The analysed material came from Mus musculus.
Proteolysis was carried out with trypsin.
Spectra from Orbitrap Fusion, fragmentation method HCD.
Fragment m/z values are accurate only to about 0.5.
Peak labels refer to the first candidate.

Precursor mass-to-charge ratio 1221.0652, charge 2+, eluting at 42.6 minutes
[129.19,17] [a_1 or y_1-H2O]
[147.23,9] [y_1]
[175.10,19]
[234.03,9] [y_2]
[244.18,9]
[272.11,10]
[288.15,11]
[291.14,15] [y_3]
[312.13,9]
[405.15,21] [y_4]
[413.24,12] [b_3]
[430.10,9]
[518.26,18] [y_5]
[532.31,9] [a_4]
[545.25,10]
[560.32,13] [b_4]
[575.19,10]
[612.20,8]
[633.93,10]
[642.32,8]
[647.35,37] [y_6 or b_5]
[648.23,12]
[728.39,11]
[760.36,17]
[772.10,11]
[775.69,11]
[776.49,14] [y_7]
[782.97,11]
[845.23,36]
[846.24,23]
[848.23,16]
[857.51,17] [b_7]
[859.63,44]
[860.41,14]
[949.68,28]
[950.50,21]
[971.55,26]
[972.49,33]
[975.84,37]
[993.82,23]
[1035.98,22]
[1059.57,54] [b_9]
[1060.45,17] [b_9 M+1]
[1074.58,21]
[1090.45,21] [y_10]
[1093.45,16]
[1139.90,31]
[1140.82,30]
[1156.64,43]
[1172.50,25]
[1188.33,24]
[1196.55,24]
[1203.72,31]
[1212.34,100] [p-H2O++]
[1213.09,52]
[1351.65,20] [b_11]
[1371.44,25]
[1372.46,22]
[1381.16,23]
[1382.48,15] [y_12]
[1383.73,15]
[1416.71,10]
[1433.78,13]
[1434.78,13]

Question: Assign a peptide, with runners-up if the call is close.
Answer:
- RQQFSPLSDYEGQEEELNGSK, 99%